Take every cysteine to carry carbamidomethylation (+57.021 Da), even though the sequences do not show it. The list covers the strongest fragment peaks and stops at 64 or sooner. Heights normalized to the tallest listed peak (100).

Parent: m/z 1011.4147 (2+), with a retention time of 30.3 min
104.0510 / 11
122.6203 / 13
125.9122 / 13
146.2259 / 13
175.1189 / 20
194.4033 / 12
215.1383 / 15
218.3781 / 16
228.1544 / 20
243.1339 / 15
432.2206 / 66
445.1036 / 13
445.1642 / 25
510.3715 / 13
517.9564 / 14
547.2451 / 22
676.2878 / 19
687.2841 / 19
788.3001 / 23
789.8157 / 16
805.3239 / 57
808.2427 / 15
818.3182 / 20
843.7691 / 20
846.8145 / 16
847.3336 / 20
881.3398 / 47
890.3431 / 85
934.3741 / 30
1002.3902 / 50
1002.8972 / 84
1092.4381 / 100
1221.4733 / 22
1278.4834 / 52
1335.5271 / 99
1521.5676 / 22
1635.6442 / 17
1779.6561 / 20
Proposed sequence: LESGGGGEGGEGTEEEDGAER (high)
Mods: none
Error: +2.7 ppm
Explained intensity: 80%
Backbone bonds with an ion: 14 of 20
Source protein: Protein arginine N-methyltransferase 6 (PRMT6, Q96LA8)
Neutral mass: 2020.815 Da
Order taken from the database: L1-E2, S3-G4, G7-E8, G12-T13, G18-E20
Peak labels: 175.12: y1, 215.14: a2, 243.13: b2, 432.22: y4, 547.25: y5, 676.29: y6, 687.28: b8, 788.30: y7-NH3, 789.82: y16(2+), 805.32: y7, 818.32: y17(2+), 881.34: y19-H2O(2+), 890.34: y19(2+), 934.37: y8, 1002.39: parent-H2O(2+), 1002.90: parent-NH3(2+), 1092.44: y10, 1221.47: y11, 1278.48: y12, 1335.53: y13, 1521.57: y15, 1635.64: y17, 1779.66: y19

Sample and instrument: The sample derives from Homo sapiens. The protease used was trypsin. The peptide ions were fragmented by HCD.